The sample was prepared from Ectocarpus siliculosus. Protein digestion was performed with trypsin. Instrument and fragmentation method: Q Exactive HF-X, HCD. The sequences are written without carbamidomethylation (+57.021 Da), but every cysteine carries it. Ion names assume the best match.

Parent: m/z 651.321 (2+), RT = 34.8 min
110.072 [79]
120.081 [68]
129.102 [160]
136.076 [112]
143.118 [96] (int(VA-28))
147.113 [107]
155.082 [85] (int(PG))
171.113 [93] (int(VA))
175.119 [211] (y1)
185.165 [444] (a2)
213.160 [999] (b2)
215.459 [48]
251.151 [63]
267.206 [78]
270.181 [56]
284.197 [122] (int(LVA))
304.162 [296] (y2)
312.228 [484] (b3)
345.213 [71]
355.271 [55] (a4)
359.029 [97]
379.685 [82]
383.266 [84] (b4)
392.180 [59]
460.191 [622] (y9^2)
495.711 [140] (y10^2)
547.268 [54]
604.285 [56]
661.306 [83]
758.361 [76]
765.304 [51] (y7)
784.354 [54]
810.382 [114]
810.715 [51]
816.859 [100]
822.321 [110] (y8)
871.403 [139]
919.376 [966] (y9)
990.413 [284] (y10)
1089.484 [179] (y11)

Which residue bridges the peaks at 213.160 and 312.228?
The step is 99.068; valine (V) has residue mass 99.068 and matches it.

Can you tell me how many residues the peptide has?
Its length is 13 residues.

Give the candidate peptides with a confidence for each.
VLVAPGDSGSDER
Chance of being right: 0.99
Competing matches: none

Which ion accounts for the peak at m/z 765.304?
At m/z 765.304 the ion is y7, which denotes the last 7 residues (DSGSDER), charge 1+.